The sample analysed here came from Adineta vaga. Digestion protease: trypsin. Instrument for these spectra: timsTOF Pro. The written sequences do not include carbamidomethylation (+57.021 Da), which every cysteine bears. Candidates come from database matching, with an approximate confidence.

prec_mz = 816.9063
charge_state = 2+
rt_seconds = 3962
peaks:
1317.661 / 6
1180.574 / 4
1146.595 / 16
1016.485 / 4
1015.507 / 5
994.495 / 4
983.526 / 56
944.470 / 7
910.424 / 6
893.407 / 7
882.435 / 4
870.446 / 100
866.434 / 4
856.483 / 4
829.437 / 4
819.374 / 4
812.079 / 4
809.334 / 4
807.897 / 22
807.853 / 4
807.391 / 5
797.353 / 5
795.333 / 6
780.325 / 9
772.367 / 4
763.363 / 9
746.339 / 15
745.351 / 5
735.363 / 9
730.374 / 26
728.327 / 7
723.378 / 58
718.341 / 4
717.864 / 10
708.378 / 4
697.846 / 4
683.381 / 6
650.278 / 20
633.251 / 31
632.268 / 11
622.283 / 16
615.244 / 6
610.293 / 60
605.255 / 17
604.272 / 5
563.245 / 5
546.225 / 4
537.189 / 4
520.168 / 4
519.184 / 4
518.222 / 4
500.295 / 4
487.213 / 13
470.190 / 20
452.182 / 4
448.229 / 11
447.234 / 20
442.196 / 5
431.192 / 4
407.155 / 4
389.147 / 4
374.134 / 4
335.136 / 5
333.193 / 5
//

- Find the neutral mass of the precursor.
  That works out to 1631.798 Da: (m/z − 1.00728) × 2.

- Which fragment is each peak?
  447.234 -> y4, 610.293 -> y5 +Y, 723.378 -> y6 +L, 870.446 -> y7 +F, 983.526 -> y8 +L, 1146.595 -> y9 +Y, 1317.661 -> y11 +GN, 487.213 -> b5, 650.278 -> b6 +Y, 763.363 -> b7 +L, 910.424 -> b8 +F, 470.190 -> b5-NH3, 632.268 -> b6-H2O, 633.251 -> b6-NH3, 745.351 -> b7-H2O, 746.339 -> b7-NH3, 893.407 -> b8-NH3, 622.283 -> a6, 735.363 -> a7, 882.435 -> a8, 807.897 -> precursor-H2O++, 335.136 -> internal GNY, 374.134 -> internal SDGN

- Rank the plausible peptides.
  {"LSDGNYLFLYNSAR": 0.99}

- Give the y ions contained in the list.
  y4, y5, y6, y7, y8, y9 and y11.

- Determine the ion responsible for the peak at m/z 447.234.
  The peak at m/z 447.234 is assigned to y4, which represents the last 4 residues (NSAR), charge 1+.

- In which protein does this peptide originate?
  Uncharacterized protein (OKA104_LOCUS17355, A0A814F2P9, Adineta steineri), residues 245 to 258; it is shared, with other genes numbering 4.

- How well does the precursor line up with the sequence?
  We calculate m/z 816.9045, so the error is +2.3 ppm.